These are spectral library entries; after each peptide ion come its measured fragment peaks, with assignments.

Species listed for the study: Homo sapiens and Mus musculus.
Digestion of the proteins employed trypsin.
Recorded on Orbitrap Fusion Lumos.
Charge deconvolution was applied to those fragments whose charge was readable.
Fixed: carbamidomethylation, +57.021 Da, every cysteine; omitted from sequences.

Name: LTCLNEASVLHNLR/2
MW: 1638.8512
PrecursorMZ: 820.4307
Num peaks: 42
136.0762 7
141.4035 5
142.1230 8
143.1183 6
154.5067 6
173.1285 8
175.1183 21 y1
187.1446 11 a2
215.1397 11 b2
243.7396 6
246.1274 29 internal CL-CO
251.1511 7 internal LH
252.1087 10 internal HN
262.0848 17 internal TC
266.1502 19
272.0700 8
274.1221 11 internal CL
274.3047 7
283.1442 9
284.1594 13
288.2039 19 y2
311.1359 7
357.1604 41 b3-H2O
358.8607 7
375.1725 13 b3
385.2235 8 y3-NH3
388.1645 9 internal CLN
402.2485 23 y3
437.6057 7
522.2803 17 y4-NH3
539.3049 40 y4
618.2362 9
652.3911 44 y5
751.4578 24 y6
838.4922 63 y7
909.5275 79 y8
1020.5612 13 y9-H2O
1038.5743 53 y9
1135.5741 17
1152.6125 100 y10
1265.6962 45 y11
1425.7256 23 y12
Confidence: 0.99